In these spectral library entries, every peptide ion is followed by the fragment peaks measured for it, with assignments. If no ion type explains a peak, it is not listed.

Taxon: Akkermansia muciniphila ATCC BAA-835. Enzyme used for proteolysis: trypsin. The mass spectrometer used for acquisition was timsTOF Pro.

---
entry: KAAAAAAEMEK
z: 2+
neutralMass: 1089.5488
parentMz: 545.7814
peaks:
  254.1501: 112  # b3-NH3
  285.1568: 291  # internal AAAA
  342.2107: 225  # b4
  407.1996: 266  # y3
  413.2500: 342  # b5
  484.2856: 303  # b6
  536.2448: 171  # y4
  555.3243: 247  # b7
  607.2700: 602  # y5
  678.3112: 518  # y6
  684.3651: 368  # b8
  749.3457: 730  # y7
  815.4081: 249  # b9
  820.3871: 911  # y8
  891.4230: 1552  # y9
  944.4419: 267  # b10
  962.4594: 982  # y10
  1090.5555: 10000  # precursor
Confidence: 99%